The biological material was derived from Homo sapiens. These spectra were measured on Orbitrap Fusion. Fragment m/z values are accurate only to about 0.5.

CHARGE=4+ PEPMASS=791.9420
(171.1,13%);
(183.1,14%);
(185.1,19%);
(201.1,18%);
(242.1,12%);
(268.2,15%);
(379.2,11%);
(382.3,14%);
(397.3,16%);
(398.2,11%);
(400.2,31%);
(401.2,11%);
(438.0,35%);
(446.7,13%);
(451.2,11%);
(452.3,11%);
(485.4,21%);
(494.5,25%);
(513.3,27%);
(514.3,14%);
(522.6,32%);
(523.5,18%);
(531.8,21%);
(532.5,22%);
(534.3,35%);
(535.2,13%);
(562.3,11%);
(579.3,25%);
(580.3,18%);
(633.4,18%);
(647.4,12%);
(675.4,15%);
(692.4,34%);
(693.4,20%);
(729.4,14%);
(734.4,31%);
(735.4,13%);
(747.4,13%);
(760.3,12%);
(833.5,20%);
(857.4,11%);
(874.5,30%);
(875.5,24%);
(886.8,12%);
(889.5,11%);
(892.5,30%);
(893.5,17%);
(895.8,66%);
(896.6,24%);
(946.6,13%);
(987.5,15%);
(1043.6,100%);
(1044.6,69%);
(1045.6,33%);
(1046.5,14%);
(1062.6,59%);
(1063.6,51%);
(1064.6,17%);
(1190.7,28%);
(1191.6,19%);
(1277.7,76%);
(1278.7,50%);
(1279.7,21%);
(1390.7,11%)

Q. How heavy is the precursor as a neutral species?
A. It comes to 3163.739 Da, via (m/z − 1.00728) × 4.

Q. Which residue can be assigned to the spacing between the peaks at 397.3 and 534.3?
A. Subtraction gives 137.0, which matches the residue mass of histidine (H) (137.1).

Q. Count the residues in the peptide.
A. The peptide has 29 residues.

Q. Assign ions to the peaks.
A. 1043.6 -> y9 | 1277.7 -> y11 | 1044.6 -> y9 isotope | 895.8 -> y16²⁺ | 1062.6 -> b10 | 1278.7 -> y11 isotope | 534.3 -> y4 | 692.4 -> b6 | 522.6 -> y9²⁺ | 734.4 -> y6 | 892.5 -> b8 | 874.5 -> b8-H2O | 1190.7 -> y10 | 579.3 -> b5 | 531.8 -> b10²⁺ | 833.5 -> y7 | 693.4 -> b6 isotope | 1191.6 -> y10 isotope | 633.4 -> y5 | 893.5 -> b8 isotope | 397.3 -> y3 | 675.4 -> b6-NH3 | 535.2 -> y4 isotope | 446.7 -> b8²⁺ | 735.4 -> y6 isotope | 946.6 -> y8 | 242.1 -> b2 | 562.3 -> b5-NH3 | 379.2 -> b3 | 1390.7 -> y12

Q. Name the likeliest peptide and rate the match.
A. QLHEAIVTLGLAEPSTNISFPLVTVHLEK(+8.01)
Assignment confidence: 99%

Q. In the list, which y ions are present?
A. y3, y4, y5, y6, y7, y8, y9, y10, y11, y12 and y16.

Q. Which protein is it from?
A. Leucine-rich PPR motif-containing protein, mitochondrial (LRPPRC, P42704), residues 807 to 835.

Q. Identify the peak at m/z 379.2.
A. Ion: b3. m/z: 379.2. Corresponds to the first 3 residues (QLH), charge 1+.

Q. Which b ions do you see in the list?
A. b2, b3, b5, b6, b8 and b10.